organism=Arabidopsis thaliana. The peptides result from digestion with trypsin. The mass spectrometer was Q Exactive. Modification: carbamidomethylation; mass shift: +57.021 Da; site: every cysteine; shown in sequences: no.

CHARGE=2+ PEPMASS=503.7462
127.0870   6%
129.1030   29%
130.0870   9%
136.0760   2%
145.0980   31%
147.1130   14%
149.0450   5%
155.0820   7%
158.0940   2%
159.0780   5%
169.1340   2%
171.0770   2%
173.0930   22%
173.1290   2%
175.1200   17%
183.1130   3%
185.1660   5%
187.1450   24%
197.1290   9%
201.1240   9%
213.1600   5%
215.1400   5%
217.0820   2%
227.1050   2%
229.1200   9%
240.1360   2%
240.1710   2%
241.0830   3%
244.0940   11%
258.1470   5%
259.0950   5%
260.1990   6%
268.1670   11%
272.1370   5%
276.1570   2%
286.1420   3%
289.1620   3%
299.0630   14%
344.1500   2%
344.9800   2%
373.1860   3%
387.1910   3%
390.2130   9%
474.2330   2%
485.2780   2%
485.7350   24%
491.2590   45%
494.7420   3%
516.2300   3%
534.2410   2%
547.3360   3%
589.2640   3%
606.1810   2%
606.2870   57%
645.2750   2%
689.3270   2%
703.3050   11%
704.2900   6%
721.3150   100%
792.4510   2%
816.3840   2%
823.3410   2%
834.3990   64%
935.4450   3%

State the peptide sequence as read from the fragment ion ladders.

The precursor ion (m/z 503.7462, charge 2+) has a neutral mass of 1005.478 Da.

We read the y series from the C-terminus, starting from water plus a proton (19.018):
y1 175.1200: +156.1022 = R
y2 289.1620: +114.0420 = N
y3 390.2130: +101.0510 = T
y4 491.2590: +101.0460 = T
y5 606.2870: +115.0280 = D
y6 721.3150: +115.0280 = D
y7 834.3990: +113.0840 = L/I
y8 935.4450: +101.0460 = T
Spacing between the final y ion and MH+: 71.04 = A

Reading the b ions from the N-terminus, with a proton (1.007) as the start:
b2 173.0930: +172.0857 = possibly A + T
b 516.2300: +343.1370 = a stretch of undetermined residues

The peptide matched here is ATLDDTTNR; its mass is calculated as 1005.473 Da. The steps do not tell L from I, so the letters chosen there are not shown by the ladders.

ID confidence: secure
What each peak is:
y6 721.3150
y7 834.3990
y5 606.2870
y4 491.2590
a2 145.0980
int TL-CO 187.1450
b2 173.0930
y1 175.1200
b3-H2O 268.1670
y6-H2O 703.3050
y3 390.2130
int LD-CO 201.1240
int TL-H2O 197.1290
int LD 229.1200
b2-H2O 155.0820
y6-NH3 704.2900
int TL 215.1400
y2-NH3 272.1370
y8 935.4450
precursor-H2O^2+ 494.7420
y2 289.1620
y5-NH3 589.2640
y3-NH3 373.1860
b5 516.2300
y4-NH3 474.2330
y7-H2O 816.3840
int DT 217.0820
y1-NH3 158.0940